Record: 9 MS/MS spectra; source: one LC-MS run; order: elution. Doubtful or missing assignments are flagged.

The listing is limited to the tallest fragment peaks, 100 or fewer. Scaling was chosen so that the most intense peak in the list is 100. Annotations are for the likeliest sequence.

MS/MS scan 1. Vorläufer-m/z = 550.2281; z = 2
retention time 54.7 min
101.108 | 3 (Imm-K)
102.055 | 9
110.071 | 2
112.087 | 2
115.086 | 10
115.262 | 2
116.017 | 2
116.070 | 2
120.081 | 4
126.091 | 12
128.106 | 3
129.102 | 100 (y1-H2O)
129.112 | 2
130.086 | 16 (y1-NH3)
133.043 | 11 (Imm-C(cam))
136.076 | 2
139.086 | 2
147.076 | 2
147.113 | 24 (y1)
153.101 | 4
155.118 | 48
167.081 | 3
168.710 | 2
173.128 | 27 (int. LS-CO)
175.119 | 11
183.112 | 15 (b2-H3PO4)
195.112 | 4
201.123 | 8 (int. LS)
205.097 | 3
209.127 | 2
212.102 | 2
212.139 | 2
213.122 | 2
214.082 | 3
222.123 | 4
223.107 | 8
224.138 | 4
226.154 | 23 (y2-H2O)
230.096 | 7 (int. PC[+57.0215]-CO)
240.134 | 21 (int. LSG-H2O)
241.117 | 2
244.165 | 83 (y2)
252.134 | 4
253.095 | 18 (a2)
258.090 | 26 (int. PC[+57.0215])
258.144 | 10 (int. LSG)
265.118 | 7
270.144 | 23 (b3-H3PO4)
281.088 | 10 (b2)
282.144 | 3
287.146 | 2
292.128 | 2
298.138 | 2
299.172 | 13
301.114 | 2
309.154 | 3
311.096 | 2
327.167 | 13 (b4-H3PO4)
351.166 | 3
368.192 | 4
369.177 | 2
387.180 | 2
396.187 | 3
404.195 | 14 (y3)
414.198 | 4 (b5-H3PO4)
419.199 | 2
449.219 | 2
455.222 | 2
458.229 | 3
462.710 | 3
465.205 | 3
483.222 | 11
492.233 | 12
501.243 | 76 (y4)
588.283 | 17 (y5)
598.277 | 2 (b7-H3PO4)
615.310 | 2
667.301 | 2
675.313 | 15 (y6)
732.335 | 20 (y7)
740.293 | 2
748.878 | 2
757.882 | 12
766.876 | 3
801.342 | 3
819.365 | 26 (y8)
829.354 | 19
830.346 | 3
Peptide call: S[+79.9663]LSGSSPC[+57.0215]PK (confidence 99%)
Theoretical neutral mass: 1098.4417 Da
Neutral mass: 1098.442 Da

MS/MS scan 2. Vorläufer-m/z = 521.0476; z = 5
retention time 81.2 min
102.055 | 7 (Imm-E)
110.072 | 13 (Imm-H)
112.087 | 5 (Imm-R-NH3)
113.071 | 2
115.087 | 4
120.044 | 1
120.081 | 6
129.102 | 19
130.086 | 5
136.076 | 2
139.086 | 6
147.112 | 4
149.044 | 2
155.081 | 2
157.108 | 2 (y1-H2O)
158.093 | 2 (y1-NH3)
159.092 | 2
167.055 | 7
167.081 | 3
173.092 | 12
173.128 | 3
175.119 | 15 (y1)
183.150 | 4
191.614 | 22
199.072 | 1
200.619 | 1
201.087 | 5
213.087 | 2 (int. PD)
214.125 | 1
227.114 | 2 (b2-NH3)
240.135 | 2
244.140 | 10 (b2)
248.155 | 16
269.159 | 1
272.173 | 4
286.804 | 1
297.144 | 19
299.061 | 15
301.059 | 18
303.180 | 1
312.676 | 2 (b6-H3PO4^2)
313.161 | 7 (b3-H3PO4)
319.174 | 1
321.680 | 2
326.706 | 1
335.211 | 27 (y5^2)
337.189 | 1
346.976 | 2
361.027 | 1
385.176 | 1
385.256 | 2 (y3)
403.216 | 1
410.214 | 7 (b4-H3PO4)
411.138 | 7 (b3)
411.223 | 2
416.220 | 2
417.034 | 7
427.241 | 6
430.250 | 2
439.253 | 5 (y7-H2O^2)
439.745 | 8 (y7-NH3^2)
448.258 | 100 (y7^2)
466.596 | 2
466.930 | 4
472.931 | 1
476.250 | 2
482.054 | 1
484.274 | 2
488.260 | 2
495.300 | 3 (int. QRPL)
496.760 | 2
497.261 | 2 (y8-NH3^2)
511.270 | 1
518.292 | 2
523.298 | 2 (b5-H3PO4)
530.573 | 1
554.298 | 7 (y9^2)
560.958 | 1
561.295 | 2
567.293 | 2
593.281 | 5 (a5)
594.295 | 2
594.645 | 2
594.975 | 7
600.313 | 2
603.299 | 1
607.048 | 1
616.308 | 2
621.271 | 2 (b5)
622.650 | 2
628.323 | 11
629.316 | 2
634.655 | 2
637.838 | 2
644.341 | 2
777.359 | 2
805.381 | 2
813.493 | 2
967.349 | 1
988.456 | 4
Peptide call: SRS[+79.9663]PITTNHRPS[+79.9663]PDPEQRPLR (confidence 80%); alternatively SRS[+79.9663]PITT[+79.9663]NHRPSPDPEQRPLR (confidence 10%); alternatively SRS[+79.9663]PIT[+79.9663]TNHRPSPDPEQRPLR (confidence 5%)
Neutral mass: 2600.202 Da

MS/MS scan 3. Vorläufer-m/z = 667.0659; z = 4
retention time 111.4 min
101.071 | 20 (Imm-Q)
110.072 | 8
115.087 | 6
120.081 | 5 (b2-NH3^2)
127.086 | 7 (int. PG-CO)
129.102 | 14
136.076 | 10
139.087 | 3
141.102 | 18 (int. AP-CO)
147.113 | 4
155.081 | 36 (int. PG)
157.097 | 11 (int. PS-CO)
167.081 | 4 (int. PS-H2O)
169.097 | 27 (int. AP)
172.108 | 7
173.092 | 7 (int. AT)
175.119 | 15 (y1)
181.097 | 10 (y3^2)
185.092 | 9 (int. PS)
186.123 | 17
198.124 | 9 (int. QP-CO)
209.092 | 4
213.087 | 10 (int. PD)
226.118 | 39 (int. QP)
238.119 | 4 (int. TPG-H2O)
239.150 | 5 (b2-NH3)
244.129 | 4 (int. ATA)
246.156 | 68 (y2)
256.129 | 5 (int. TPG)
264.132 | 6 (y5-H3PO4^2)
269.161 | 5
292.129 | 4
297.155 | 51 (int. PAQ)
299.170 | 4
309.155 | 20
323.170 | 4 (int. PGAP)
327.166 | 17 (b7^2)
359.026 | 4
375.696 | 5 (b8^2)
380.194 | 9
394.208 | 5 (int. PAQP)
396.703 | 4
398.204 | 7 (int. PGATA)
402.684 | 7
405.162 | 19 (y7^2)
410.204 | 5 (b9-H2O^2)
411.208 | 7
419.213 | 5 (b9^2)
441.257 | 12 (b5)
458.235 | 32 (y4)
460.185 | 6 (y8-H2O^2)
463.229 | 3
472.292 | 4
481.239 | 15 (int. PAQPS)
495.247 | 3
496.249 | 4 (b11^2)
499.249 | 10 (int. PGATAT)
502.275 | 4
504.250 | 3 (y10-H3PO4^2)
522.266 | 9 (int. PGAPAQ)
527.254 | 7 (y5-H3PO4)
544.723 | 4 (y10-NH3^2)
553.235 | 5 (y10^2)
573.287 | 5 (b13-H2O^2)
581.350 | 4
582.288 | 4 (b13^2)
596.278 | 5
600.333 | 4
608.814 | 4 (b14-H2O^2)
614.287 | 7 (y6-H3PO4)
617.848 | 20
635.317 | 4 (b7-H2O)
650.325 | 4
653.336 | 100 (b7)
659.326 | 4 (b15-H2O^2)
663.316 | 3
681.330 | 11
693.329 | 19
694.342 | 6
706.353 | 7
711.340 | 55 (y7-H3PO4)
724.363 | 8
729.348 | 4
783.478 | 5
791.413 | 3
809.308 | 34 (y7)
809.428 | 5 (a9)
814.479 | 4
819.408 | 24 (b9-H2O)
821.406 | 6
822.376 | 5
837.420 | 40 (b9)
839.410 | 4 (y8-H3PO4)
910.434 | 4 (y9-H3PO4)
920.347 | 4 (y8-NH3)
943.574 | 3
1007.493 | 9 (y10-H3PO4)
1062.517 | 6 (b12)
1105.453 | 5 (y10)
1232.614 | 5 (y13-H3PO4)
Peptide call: VRGGAPDPSPGATATPGAPAQPSS[+79.9663]PDAR (confidence 98%)
Theoretical neutral mass: 2664.2293 Da
Neutral mass: 2664.234 Da

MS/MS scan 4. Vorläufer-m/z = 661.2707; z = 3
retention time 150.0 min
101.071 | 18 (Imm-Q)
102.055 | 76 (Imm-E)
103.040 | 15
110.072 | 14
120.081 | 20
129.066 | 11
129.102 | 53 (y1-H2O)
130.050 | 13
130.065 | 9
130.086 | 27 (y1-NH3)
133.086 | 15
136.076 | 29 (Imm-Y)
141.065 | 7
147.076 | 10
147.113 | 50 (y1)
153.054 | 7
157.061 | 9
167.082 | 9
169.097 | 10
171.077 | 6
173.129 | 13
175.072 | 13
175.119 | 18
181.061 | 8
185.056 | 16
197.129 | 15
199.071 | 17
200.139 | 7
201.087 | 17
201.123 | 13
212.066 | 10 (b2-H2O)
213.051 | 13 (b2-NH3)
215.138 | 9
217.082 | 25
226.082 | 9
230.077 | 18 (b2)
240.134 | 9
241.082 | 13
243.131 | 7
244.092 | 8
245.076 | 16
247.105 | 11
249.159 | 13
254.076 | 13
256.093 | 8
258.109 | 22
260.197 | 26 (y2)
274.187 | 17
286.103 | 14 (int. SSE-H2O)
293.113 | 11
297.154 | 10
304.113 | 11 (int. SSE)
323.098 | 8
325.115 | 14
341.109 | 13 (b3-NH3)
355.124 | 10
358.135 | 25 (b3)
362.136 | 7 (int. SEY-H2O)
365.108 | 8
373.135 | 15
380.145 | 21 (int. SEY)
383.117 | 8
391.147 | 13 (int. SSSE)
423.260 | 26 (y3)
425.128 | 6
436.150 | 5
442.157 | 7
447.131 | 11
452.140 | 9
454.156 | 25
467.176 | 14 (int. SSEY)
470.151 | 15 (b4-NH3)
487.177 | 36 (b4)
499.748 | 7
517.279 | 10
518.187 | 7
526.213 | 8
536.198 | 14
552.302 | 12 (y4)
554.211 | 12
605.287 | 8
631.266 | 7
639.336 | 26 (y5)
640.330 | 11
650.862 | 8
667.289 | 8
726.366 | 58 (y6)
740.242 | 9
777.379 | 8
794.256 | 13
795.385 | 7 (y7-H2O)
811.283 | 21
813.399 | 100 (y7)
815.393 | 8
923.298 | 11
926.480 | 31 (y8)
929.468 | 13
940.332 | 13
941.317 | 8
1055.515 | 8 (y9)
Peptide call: DNQESS[+79.9663]DAELSSSEYIK (confidence 75%); alternatively DNQES[+79.9663]SDAELSSSEYIK (confidence 25%)
Neutral mass: 1980.790 Da

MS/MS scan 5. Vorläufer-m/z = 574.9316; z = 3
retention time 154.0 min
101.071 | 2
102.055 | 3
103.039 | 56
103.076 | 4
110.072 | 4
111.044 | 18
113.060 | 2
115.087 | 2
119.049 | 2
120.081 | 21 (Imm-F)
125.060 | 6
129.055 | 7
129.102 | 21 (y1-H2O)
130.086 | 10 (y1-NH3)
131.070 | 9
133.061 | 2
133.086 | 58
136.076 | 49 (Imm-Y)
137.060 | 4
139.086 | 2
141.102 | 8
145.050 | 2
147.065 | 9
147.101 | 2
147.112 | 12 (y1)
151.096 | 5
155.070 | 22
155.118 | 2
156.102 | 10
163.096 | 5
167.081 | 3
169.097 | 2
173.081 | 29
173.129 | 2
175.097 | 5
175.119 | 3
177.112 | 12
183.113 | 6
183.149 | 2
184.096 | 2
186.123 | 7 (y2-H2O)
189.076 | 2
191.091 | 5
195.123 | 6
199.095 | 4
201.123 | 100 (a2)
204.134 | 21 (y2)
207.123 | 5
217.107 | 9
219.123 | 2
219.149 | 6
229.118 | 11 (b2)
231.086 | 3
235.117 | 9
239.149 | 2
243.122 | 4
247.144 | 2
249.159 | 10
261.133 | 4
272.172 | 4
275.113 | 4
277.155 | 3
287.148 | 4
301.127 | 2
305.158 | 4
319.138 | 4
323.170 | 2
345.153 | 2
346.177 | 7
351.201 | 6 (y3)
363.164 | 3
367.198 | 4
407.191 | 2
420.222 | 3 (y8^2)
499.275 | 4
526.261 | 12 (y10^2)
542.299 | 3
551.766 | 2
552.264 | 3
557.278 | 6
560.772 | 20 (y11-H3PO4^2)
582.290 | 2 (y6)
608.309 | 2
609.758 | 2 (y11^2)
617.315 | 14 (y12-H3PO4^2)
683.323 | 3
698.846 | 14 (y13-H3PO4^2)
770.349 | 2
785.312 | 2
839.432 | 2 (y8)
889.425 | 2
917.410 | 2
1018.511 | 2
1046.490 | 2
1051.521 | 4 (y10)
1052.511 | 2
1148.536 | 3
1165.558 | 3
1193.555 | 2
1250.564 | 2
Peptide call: DIYLS[+79.9663]PDRTGSSFGK (confidence 99%)
Theoretical neutral mass: 1721.7662 Da
Neutral mass: 1721.773 Da

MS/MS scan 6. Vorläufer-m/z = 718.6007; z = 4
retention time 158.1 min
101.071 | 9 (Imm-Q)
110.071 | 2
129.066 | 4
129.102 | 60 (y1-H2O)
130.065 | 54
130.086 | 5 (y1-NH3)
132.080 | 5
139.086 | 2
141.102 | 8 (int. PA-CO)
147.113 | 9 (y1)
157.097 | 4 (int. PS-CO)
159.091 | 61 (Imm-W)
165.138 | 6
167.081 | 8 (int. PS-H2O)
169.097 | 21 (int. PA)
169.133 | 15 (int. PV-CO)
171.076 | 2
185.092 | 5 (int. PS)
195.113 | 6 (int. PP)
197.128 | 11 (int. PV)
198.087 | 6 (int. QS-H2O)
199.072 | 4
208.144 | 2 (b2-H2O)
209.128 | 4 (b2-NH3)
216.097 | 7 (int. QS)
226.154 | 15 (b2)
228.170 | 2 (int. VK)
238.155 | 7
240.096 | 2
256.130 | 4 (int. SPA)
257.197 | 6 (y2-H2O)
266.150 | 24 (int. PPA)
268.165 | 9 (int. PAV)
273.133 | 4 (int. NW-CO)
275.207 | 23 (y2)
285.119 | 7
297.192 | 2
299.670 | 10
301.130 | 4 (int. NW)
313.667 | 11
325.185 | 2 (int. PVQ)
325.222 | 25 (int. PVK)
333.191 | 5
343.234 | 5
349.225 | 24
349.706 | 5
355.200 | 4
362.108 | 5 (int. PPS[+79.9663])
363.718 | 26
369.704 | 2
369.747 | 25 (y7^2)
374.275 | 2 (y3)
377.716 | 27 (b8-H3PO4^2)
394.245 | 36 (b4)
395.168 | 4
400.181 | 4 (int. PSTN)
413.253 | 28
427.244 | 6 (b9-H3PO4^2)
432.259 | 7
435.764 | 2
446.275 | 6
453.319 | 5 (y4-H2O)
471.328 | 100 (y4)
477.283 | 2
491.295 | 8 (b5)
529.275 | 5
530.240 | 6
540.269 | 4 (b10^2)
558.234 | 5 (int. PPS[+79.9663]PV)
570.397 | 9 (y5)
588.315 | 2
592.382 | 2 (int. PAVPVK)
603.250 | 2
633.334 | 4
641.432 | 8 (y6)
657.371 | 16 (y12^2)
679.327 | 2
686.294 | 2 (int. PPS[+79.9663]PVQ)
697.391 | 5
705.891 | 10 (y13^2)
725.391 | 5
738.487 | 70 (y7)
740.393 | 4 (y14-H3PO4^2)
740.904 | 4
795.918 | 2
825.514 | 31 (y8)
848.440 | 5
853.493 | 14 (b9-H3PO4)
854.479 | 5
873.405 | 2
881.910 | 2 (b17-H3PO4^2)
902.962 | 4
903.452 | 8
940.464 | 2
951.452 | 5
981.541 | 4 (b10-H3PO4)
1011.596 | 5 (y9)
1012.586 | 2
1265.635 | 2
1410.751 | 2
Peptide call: KPPAPPS[+79.9663]PVQSQS[+79.9663]PSTNWSPAVPVKK (confidence 85%); alternatively KPPAPPS[+79.9663]PVQSQSPS[+79.9663]TNWSPAVPVKK (confidence 5%)
Theoretical neutral mass: 2870.3769 Da
Neutral mass: 2870.374 Da

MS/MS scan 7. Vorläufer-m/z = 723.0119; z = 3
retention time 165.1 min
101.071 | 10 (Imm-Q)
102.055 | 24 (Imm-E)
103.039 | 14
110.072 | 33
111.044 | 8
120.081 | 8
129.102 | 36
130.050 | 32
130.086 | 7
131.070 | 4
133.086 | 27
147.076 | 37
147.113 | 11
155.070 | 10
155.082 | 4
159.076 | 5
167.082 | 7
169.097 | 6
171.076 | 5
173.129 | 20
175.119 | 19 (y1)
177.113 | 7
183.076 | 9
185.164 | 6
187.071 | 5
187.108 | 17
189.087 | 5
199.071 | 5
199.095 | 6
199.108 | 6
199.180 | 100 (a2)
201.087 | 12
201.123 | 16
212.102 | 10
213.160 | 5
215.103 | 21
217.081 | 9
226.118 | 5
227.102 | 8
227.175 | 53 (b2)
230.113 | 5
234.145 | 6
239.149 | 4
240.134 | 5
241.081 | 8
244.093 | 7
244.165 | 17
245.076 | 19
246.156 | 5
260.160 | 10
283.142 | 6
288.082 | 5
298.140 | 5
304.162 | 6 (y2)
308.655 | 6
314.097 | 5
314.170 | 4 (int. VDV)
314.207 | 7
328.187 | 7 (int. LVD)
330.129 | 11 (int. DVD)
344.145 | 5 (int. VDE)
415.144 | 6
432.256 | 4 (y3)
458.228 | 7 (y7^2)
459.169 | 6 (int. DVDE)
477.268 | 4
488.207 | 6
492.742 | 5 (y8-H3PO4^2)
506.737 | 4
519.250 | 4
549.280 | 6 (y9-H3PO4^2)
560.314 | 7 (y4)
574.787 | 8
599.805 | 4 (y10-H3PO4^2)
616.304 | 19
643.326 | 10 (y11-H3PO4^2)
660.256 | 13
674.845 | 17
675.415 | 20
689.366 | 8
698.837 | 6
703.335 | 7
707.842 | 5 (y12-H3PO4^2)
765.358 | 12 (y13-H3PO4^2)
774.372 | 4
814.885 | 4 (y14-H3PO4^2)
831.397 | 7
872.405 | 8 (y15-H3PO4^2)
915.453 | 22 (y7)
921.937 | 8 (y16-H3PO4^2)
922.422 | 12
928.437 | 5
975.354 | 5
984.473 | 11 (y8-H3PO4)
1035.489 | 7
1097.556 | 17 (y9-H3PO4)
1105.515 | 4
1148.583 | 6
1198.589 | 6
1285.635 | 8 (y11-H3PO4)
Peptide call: LLVDVDESTLS[+79.9663]PEEQKER (confidence 99%)
Theoretical neutral mass: 2166.0093 Da
Neutral mass: 2166.014 Da

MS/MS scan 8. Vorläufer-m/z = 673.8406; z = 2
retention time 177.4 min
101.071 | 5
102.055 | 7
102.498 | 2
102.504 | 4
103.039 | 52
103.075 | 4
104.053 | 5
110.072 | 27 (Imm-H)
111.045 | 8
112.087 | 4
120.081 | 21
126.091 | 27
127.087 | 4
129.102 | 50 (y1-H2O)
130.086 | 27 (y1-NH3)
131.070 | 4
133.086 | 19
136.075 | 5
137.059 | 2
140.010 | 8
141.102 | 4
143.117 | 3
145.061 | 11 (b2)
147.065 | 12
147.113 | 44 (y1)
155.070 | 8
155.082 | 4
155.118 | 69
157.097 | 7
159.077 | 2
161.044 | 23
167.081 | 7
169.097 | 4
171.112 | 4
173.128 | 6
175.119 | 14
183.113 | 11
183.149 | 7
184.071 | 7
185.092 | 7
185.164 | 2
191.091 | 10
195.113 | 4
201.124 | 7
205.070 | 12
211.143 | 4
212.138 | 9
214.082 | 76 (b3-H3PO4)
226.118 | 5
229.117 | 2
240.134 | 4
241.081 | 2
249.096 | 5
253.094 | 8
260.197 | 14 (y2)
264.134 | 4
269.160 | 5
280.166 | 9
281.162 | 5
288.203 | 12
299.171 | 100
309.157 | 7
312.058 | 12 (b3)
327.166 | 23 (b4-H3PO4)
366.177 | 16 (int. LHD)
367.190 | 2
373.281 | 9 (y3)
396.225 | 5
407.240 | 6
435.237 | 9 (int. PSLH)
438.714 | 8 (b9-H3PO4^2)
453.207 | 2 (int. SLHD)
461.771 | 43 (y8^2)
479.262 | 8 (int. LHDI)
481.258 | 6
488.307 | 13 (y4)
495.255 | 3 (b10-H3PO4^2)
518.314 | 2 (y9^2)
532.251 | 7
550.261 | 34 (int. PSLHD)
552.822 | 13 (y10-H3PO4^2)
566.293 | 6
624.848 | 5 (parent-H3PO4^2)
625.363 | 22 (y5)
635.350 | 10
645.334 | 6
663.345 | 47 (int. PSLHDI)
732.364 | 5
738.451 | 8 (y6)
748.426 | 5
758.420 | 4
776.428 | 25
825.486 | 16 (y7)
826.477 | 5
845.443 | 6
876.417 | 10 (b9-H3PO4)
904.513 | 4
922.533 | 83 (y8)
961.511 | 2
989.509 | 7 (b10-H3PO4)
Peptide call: SGS[+79.9663]LPSLHDIIK (confidence 99%)
Theoretical neutral mass: 1345.6643 Da
Neutral mass: 1345.667 Da

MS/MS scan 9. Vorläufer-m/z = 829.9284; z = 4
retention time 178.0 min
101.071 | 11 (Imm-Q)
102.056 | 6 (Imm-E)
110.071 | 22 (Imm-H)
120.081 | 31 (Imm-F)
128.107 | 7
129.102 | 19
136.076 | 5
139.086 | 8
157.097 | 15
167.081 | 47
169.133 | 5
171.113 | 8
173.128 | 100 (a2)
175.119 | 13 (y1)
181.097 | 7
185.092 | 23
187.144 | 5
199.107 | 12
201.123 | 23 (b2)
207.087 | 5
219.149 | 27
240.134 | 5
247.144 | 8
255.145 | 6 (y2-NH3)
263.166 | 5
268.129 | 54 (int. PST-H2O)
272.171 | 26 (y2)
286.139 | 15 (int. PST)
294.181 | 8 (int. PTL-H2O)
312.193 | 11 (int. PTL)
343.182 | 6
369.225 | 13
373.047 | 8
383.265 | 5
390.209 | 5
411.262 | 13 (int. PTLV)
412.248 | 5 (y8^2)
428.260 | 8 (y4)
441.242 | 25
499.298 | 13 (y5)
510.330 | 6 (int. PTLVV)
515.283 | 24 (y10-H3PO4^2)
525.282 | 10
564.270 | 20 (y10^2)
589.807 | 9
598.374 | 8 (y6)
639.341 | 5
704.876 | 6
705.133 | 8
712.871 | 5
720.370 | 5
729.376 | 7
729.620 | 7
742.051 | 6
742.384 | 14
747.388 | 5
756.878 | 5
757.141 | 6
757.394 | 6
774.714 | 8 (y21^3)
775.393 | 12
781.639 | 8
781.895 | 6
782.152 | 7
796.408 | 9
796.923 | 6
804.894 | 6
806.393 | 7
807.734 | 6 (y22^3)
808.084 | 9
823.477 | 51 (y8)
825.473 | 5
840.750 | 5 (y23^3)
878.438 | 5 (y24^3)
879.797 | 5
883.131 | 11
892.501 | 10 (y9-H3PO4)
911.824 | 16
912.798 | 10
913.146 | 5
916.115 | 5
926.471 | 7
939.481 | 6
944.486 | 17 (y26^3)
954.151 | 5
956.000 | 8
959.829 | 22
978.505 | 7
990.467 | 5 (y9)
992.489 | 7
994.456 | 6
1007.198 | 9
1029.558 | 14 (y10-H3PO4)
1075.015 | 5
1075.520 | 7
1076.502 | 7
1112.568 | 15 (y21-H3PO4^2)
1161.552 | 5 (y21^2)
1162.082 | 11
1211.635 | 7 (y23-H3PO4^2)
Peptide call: TVPSTPTLVVPHRTDGFAEAIHS[+79.9663]PQVAGVPR (confidence 90%)
Theoretical neutral mass: 3315.6765 Da
Neutral mass: 3315.684 Da

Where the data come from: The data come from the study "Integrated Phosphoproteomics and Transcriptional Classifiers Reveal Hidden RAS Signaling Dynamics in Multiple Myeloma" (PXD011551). In terms of species, the sample is from Homo sapiens. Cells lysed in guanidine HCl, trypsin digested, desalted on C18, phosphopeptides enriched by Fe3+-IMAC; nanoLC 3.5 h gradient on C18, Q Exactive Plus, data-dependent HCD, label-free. Experimental condition: health: multiple myeloma; strain: AMO-1; extract: phosphopeptide enrichment (Fe3+-IMAC). Proteins were proteolysed with trypsin. Instrument: Q Exactive Plus; fragmentation: HCD.